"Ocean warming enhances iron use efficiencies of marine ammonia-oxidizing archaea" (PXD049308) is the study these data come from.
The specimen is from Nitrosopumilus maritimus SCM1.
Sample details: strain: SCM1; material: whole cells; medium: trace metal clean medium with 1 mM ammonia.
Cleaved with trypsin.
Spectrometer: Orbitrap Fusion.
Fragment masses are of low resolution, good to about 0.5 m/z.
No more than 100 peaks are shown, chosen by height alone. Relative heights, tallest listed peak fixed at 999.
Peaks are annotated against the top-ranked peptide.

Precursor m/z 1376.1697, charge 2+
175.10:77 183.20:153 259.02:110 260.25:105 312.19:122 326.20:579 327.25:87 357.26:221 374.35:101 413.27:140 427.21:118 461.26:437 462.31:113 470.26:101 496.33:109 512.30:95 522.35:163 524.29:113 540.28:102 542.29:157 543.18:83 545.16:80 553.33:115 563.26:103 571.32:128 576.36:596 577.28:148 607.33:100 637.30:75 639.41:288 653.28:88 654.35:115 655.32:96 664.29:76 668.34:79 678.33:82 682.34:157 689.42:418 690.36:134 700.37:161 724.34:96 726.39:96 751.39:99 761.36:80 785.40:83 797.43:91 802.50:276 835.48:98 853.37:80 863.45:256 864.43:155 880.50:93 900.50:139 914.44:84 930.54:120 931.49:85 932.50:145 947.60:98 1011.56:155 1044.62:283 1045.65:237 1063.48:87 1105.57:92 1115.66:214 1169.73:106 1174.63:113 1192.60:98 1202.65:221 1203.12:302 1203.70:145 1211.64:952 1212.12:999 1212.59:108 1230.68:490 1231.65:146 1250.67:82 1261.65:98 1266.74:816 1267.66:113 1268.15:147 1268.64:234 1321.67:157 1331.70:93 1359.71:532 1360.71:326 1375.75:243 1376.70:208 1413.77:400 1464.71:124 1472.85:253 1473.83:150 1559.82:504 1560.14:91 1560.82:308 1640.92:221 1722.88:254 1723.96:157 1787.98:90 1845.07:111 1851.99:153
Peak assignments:
- y22²⁺, 1211.64
- y5, 576.36
- y12, 1359.71
- y14, 1559.82
- y11, 1230.68
- y4, 461.26
- y6, 689.42
- y12 isotope, 1360.71
- y9, 1044.62
- y7, 802.50
- y15, 1722.88
- y13, 1472.85
- y9 isotope, 1045.65
- y3-NH3, 357.26
- y10, 1115.66
- b5-H2O, 522.35
- y15 isotope, 1723.96
- b10-H2O, 1011.56
- y16, 1851.99
- y13 isotope, 1473.83
- y5 isotope, 577.28
- y23²⁺, 1268.15
- y11 isotope, 1231.65
- b9, 900.50
- y6 isotope, 690.36
- b3-H2O, 312.19
- y8, 930.54
- b4, 427.21
- y4 isotope, 462.31
- b11-H2O, 1174.63
- y2, 260.25
- b5, 540.28
- y3, 374.35
- b11, 1192.60
- b12-H2O, 1261.65
- b7-H2O, 724.34
- b6, 655.32
- a5, 512.30
- y8 isotope, 931.49
- b6-H2O, 637.30
Peptide call: ESLPLDSGTEYSIEDANQLIDSNLK
Match confidence: firm, 99%
Modifications: none | Intensity explained: 47% | Protein: 7-carboxy-7-deazaguanine synthase (queE, A9A528) | Position in protein: 42-66 | Precursor neutral mass: 2750.325 Da